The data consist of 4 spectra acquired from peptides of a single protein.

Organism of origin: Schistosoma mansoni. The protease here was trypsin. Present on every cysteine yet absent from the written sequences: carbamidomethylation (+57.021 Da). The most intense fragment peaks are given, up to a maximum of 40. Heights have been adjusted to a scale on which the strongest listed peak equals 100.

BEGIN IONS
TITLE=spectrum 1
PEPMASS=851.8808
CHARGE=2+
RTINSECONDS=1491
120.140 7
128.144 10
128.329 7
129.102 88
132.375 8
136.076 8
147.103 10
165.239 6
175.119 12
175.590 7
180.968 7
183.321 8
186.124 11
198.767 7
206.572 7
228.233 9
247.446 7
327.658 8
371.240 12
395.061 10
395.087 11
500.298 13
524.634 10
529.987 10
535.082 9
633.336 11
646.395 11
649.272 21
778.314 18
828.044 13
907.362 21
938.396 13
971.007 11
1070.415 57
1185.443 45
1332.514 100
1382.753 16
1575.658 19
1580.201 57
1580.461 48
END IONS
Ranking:
#1 KGGKFDYEEACNER (prob. 99%)
Interpreted peaks: imm Y = 136.076; y_1 = 175.119; b_2 = 186.124; b_4 = 371.240; b_5-18 = 500.298; b_6 = 633.336; y_5 = 649.272; y_6 = 778.314; y_7 = 907.362; y_8 = 1070.415; y_9 = 1185.443; y_10 = 1332.514

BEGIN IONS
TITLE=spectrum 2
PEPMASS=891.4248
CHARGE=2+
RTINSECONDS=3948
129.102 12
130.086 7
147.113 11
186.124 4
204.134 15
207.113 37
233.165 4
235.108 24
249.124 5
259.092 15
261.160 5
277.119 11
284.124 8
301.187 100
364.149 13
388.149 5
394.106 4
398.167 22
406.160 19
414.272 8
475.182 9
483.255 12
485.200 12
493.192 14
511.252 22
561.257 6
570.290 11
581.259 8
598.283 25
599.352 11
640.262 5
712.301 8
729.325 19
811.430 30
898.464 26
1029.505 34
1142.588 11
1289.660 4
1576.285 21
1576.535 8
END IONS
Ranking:
#1 SFEEFLMSPDANIPGK (prob. 99%)
Interpreted peaks: y_1-18 = 129.102; y_1-17 = 130.086; y_1 = 147.113; y_2-18 = 186.124; y_2 = 204.134; a_2 = 207.113; FL-28 internal = 233.165; b_2 = 235.108; FE-28 internal = 249.124; EE internal = 259.092; FL internal = 261.160; FE internal = 277.119; PDA internal = 284.124; y_3 = 301.187; b_3 = 364.149; FEE-18 internal = 388.149; PDAN internal = 398.167; FEE internal = 406.160; y_4 = 414.272; b_4-18 = 475.182; b_4 = 493.192; PDANI internal = 511.252; y_6 = 599.352; b_5 = 640.262; y_8 = 811.430; y_9 = 898.464; y_10 = 1029.505; y_11 = 1142.588; y_12 = 1289.660

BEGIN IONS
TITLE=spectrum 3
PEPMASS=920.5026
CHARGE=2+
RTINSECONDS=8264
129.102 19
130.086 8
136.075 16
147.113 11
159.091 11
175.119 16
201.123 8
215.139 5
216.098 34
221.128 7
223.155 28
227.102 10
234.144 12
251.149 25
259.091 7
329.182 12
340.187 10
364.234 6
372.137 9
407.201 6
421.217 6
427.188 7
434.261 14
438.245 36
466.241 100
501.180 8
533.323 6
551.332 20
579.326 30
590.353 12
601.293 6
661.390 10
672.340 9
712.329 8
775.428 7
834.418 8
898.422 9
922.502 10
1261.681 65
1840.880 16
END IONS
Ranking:
#1 SQIHIPELFNAGVSLSK (prob. 99%)
Interpreted peaks: y_1-18 = 129.102; y_1-17 = 130.086; y_1 = 147.113; SL internal = 201.123; b_2 = 216.098; IH-28 internal = 223.155; PE internal = 227.102; y_2 = 234.144; IH internal = 251.149; b_3 = 329.182; IPE internal = 340.187; IHI internal = 364.234; y_4 = 434.261; a_4 = 438.245; b_4 = 466.241; y_5 = 533.323; a_5 = 551.332; b_5 = 579.326; y_6 = 590.353; y_7 = 661.390; PELFNA internal = 672.340; y_8 = 775.428; y_9 = 922.502; y_12 = 1261.681

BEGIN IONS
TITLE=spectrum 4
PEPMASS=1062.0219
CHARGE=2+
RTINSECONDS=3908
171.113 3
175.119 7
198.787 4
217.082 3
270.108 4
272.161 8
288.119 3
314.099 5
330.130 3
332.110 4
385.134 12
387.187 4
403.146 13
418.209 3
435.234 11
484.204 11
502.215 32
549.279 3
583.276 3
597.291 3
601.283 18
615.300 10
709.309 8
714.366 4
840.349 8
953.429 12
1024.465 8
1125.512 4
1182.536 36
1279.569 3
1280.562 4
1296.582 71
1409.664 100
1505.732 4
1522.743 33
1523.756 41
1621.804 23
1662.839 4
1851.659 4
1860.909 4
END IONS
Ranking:
#1 VDDTAVIINGTALMCNPYR (prob. 99%)
Interpreted peaks: AV internal = 171.113; y_1 = 175.119; DT internal = 217.082; DTA-18 internal = 270.108; TAV internal = 272.161; DTA internal = 288.119; DDT-18 internal = 314.099; b_3 = 330.130; DDT internal = 332.110; DTAV internal = 387.187; DDTA internal = 403.146; y_3-17 = 418.209; y_3 = 435.234; b_5-18 = 484.204; b_5 = 502.215; y_4 = 549.279; b_6-18 = 583.276; b_6 = 601.283; y_5 = 709.309; b_7 = 714.366; y_6 = 840.349; y_7 = 953.429; y_8 = 1024.465; y_9 = 1125.512; y_10 = 1182.536; y_11-17 = 1279.569; y_11-17 13C = 1280.562; y_11 = 1296.582; y_12 = 1409.664; y_13-17 = 1505.732; y_13 = 1522.743; y_13 13C = 1523.756; y_14 = 1621.804

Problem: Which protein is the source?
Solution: Dimethylargininase (A0A5K4F1Q9).

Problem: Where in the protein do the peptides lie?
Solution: SFEEFLMSPDANIPGK (16-31), KGGKFDYEEACNER (32-45), VDDTAVIINGTALMCNPYR (74-92), SQIHIPELFNAGVSLSK (252-268).

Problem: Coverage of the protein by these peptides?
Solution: In residues: 66 of 287, or 23%.